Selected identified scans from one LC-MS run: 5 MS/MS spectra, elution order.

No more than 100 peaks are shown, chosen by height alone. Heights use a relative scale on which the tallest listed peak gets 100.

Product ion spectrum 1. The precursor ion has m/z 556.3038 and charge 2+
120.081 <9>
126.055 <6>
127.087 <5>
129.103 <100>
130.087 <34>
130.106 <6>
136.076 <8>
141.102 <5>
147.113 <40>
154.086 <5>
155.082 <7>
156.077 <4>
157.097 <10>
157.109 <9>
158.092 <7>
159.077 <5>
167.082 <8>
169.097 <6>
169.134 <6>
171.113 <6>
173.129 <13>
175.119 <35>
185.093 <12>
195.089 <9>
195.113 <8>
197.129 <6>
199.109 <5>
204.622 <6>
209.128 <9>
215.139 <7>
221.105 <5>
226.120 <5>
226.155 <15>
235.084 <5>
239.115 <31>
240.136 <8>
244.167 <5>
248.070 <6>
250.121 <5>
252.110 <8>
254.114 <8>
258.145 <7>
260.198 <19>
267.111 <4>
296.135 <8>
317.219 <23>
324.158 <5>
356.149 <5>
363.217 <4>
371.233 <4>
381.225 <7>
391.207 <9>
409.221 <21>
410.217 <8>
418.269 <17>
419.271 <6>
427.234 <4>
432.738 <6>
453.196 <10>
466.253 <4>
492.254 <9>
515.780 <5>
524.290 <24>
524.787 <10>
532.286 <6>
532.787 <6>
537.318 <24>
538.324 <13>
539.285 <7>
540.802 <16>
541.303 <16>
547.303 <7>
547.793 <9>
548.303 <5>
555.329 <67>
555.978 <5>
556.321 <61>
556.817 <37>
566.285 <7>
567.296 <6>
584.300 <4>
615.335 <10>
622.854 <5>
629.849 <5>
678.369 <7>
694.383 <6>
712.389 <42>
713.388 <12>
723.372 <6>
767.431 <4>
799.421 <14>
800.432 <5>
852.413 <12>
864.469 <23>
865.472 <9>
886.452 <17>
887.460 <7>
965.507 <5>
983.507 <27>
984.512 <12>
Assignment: KPSSPPEELK
Assignment confidence: 99%
Mass error: +0.9 ppm
Source protein: Urokinase-type plasminogen activator (PLAU, P00749)
Residues: 156-165
Organism: Homo sapiens
Order not shown by the fragments: P6-E7
Ion assignments:
129.103  y_1-18
712.389  y_6
147.113  y_1
130.087  y_1-17
983.507  y_9
260.198  y_2
886.452  y_8
226.155  b_2
799.421  y_7
984.512  y_9 13C
713.388  y_6 13C
852.413  b_8
615.335  y_5
453.196  PPEE internal
547.793  precursor-17^2
209.128  b_2-17
391.207  y_7-18^2
492.254  y_9^2
240.136  b_5-18^2
887.460  y_8 13C
566.285  PPEEL internal
547.303  precursor-18^2
130.106  y_1-18 13C
694.383  y_6-18
723.372  b_7
324.158  PPE internal
800.432  y_7 13C
371.233  y_3-18

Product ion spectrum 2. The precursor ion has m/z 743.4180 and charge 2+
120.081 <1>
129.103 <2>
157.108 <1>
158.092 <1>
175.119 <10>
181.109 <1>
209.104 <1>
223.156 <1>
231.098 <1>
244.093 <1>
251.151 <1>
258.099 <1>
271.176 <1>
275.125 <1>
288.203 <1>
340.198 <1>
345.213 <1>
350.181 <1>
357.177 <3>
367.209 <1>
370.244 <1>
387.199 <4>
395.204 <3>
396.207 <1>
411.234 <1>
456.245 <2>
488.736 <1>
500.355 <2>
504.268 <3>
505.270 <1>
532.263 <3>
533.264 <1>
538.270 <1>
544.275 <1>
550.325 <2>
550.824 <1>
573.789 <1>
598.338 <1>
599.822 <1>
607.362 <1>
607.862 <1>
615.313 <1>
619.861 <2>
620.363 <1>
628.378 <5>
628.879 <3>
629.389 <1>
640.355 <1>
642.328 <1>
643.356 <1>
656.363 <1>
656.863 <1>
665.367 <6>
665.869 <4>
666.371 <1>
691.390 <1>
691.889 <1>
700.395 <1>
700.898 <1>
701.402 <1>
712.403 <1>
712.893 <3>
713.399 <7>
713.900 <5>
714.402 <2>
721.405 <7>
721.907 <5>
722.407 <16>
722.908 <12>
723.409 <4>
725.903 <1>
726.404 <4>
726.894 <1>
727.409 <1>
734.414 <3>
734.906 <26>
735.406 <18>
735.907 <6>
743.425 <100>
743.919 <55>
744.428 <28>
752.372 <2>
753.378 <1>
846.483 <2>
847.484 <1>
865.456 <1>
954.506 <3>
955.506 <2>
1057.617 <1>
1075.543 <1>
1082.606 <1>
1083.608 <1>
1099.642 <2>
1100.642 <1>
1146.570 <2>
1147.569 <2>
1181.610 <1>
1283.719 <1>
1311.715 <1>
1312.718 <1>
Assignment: TERPRPNTFVIR
Assignment confidence: 99%
Mass error: +0.2 ppm
Source protein: RAC-beta serine/threonine-protein kinase (AKT2, P31751)
Residues: 65-76
Organism: Homo sapiens
Order not shown by the fragments: T1-E2, P4-R5, P6-V10
Ion assignments:
734.906  precursor-17^2
735.406  precursor-17^2 13C
175.119  y_1
735.907  precursor-17^2 13C2
628.378  y_10^2
387.199  b_3
628.879  y_10^2 13C
734.414  precursor-18^2
846.483  y_7
619.861  y_10-17^2
550.325  y_9^2
1099.642  y_9
1082.606  y_9-17
157.108  y_1-18
271.176  y_2-17
620.363  y_10-17^2 13C
550.824  y_9^2 13C
288.203  y_2
656.363  b_11^2
1100.642  y_9 13C
1311.715  b_11
231.098  b_2
1312.718  b_11 13C
158.092  y_1-17
847.484  y_7 13C
599.822  b_10^2
640.355  b_5
1283.719  a_11
120.081  F immonium
1181.610  b_10-17
656.863  b_11^2 13C
1083.608  y_9-17 13C
370.244  y_3-17

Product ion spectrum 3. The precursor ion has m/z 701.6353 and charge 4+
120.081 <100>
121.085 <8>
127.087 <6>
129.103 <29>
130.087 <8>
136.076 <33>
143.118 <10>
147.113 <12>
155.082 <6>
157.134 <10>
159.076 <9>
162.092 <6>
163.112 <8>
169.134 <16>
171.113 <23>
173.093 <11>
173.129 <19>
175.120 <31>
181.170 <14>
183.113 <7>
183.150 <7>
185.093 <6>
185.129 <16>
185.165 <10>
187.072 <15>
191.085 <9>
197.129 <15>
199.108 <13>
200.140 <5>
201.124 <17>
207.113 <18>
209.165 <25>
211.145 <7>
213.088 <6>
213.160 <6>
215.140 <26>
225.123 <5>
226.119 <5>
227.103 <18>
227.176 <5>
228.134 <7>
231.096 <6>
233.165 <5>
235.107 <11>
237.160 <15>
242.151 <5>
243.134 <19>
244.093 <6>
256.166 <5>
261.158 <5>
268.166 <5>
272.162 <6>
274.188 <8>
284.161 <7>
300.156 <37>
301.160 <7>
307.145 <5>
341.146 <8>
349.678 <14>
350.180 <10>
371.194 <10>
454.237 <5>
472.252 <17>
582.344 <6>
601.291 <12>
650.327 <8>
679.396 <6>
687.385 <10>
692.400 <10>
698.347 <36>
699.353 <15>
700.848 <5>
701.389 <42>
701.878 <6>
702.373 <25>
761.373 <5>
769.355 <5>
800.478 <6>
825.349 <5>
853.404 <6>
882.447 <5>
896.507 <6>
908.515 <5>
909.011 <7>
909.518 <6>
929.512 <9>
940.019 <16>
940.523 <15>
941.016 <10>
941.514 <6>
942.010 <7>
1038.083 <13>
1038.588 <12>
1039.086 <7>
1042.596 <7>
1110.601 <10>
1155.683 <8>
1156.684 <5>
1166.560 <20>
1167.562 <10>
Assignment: IGEIATGSPVSTELGHVLIEISSTHKK
Assignment confidence: 90%
Mass error: -0.2 ppm
Source protein: BAR/IMD domain-containing adapter protein 2-like 1 (BAIAP2L1, Q9UHR4)
Residues: 58-84
Organism: Homo sapiens
Order not shown by the fragments: I1-G2, I4-S8, P9-V10, T12-V17, S22-K26
Ion assignments:
300.156  b_3
129.103  y_1-18
171.113  b_2
940.019  y_17^2
940.523  y_17^2 13C
1038.083  y_19^2
1038.588  y_19^2 13C
147.113  y_1
941.016  y_17^2 13C2
143.118  a_2
692.400  y_19^3
687.385  y_6
929.512  y_8
1155.683  y_10
130.087  y_1-17
1042.596  y_9
301.160  b_3 13C
1039.086  y_19^2 13C2
582.344  y_5-18
896.507  y_16^2
941.514  y_17^2 13C3
800.478  y_7
272.162  a_3
1156.684  y_10 13C

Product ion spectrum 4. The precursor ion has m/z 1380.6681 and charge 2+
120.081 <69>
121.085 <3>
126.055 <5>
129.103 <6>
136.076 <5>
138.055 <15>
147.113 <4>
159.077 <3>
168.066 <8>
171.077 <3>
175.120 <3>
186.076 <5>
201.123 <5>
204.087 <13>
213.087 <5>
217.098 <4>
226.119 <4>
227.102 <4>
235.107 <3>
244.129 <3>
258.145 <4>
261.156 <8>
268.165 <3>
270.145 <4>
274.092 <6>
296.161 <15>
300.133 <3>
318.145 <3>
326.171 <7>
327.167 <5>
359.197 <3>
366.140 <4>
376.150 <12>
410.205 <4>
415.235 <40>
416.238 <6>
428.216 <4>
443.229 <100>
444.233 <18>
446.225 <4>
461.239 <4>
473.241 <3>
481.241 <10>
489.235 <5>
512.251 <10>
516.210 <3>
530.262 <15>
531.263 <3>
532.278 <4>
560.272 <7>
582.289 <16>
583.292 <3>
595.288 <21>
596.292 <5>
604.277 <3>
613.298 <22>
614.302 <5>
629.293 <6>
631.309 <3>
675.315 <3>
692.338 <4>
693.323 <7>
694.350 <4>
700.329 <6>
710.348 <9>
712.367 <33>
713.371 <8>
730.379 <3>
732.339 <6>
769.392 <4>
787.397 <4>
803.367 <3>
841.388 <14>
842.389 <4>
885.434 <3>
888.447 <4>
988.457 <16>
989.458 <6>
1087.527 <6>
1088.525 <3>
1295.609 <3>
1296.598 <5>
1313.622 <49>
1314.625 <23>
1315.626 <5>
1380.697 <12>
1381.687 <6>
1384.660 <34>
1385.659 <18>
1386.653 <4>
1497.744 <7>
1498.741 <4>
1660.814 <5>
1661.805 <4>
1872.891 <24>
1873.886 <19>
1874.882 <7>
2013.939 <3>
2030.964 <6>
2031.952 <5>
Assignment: (-17.03)-QLAFSTVGTPDYIAPEVFMQTGYNK
Assignment confidence: 99%
Mass error: +2.3 ppm
Source protein: Serine/threonine-protein kinase 38 (STK38, Q15208)
Residues: 277-301
Organism: Homo sapiens
Order not shown by the fragments: Q1-A3, P10-D11, P15-E16, G22-Y23
Ion assignments:
443.229  b_4
120.081  F immonium
1313.622  y_11
415.235  a_4
1384.660  y_12
712.367  b_7-18
1872.891  y_16
1314.625  y_11 13C
613.298  b_6-18
1873.886  y_16 13C
444.233  b_4 13C
1385.659  y_12 13C
988.457  y_8
582.289  y_5
296.161  b_3
530.262  b_5
841.388  y_7
376.150  PDY internal
512.251  b_5-18
481.241  y_4
710.348  y_6
261.156  y_2
713.371  b_7-18 13C
560.272  PDYIA internal
326.171  PEV internal
693.323  y_6-17
1497.744  y_13
1874.882  y_16 13C2
1087.527  y_9
416.238  a_4 13C
129.103  y_1-18
989.458  y_8 13C
2030.964  y_18
732.339  PEVFMQ internal
614.302  b_6-18 13C
2031.952  y_18 13C
213.087  PD internal
136.076  Y immonium
1296.598  y_11-17
489.235  PDYI internal
1660.814  y_14
1315.626  y_11 13C2
201.123  TV internal
217.098  FS-18 internal
842.389  y_7 13C
769.392  b_8-18
787.397  b_8
1661.805  y_14 13C
227.102  PE internal
1498.741  y_13 13C
1386.653  y_12 13C2
147.113  y_1
692.338  y_6-18
888.447  b_9
258.145  TVG internal
121.085  F immonium 13C
631.309  b_6
583.292  y_5 13C
235.107  FS internal
1295.609  y_11-18
604.277  PEVFM internal
473.241  PEVF internal
730.379  b_7
1088.525  y_9 13C
159.077  GT internal
268.165  a_3
531.263  b_5 13C
244.129  y_2-17
2013.939  y_18-17

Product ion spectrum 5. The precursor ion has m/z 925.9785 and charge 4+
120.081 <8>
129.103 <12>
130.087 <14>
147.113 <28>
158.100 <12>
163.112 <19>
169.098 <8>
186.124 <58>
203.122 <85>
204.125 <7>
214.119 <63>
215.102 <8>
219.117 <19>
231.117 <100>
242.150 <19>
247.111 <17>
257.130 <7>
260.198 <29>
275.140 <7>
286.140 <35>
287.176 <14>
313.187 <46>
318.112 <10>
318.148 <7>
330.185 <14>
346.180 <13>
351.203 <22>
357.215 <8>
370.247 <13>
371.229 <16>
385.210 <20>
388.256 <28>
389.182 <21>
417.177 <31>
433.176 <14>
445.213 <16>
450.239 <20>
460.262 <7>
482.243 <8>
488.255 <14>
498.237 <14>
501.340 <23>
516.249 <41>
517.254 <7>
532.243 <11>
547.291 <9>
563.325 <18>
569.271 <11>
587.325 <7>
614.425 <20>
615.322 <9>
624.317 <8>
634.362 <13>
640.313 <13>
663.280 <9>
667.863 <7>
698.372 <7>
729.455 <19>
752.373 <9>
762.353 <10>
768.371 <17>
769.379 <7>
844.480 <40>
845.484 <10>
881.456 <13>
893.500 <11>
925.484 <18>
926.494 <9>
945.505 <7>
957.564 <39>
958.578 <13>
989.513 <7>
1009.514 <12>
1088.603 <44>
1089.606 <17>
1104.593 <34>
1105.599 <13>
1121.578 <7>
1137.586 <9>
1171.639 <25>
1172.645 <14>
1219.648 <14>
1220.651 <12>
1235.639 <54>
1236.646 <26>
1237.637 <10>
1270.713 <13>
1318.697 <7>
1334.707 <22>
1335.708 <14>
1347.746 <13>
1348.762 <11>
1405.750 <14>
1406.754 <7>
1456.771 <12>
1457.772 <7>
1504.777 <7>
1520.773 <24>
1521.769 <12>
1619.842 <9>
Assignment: NVVFSPYGVASVLAMLQLTTGGETQQQIQAAM(+15.99)GFK
Assignment confidence: 90%
Mass error: +5.6 ppm
Source protein: Plasminogen activator inhibitor 1 (SERPINE1, P05121)
Residues: 54-88
Organism: Homo sapiens
Order not shown by the fragments: N1-V2, F4-S5, P6-Q26, G33-F34
Ion assignments:
214.119  b_2
186.124  a_2
313.187  b_3
147.113  y_1
1520.773  y_29-17^2
351.203  y_3
768.371  y_7
371.229  ASVL internal
130.087  y_1-17
498.237  y_4
488.255  PYGVA internal
640.313  y_6
881.456  y_8
129.103  y_1-18
1009.514  y_9
569.271  y_5
547.291  b_5
357.215  VASV internal
120.081  F immonium
318.148  PYG internal
769.379  y_7 13C

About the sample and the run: The material is from Homo sapiens. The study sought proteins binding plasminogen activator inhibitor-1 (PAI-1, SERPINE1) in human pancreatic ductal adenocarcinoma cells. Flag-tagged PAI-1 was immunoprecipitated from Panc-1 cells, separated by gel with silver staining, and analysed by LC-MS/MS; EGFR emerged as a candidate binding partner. Sample details: strain: Panc-1; material: pancreatic ductal adenocarcinoma cells; treatment: pull-down with bait Flag-PAI-1; extract: anti-Flag immunoprecipitate. The digestion used trypsin. How were the spectra acquired? On Q Exactive Plus, using HCD.